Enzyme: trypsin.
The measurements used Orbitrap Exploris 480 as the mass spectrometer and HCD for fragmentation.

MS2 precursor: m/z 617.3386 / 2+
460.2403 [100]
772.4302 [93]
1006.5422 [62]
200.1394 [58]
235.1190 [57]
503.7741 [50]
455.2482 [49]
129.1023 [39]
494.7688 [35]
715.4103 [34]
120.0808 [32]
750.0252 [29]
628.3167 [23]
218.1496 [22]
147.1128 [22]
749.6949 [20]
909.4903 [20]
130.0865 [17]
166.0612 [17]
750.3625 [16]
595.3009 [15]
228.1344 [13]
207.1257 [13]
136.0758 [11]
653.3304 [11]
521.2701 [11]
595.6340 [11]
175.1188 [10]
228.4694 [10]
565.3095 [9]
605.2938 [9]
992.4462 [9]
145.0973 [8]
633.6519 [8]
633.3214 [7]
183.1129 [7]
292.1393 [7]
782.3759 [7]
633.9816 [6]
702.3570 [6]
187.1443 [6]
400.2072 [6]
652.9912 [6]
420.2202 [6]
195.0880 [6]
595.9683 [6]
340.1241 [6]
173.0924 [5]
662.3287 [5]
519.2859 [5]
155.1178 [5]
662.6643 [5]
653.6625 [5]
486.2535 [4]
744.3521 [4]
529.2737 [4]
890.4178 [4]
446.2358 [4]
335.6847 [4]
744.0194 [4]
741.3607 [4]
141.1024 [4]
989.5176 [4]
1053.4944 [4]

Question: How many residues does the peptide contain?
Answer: It has 12 residues.

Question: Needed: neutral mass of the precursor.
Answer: Taking the proton mass 1.00728 off the m/z and then multiplying by 2 gives 1232.663 Da.

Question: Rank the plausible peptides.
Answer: NIPHGPVVGSTR (almost certain)

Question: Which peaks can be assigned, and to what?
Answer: 175.12 is y1; 420.22 is y4; 519.29 is y5; 715.41 is y7; 772.43 is y8; 909.49 is y9; 455.25 is y9(2+); 1006.54 is y10; 503.77 is y10(2+); 228.13 is b2; 989.52 is y10-17; 494.77 is y10-18(2+); 200.14 is a2; 195.09 is internal HG; 207.13 is internal PH-28; 235.12 is internal PH; 292.14 is internal PHG

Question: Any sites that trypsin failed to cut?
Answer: Count: 0.

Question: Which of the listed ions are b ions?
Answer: b2.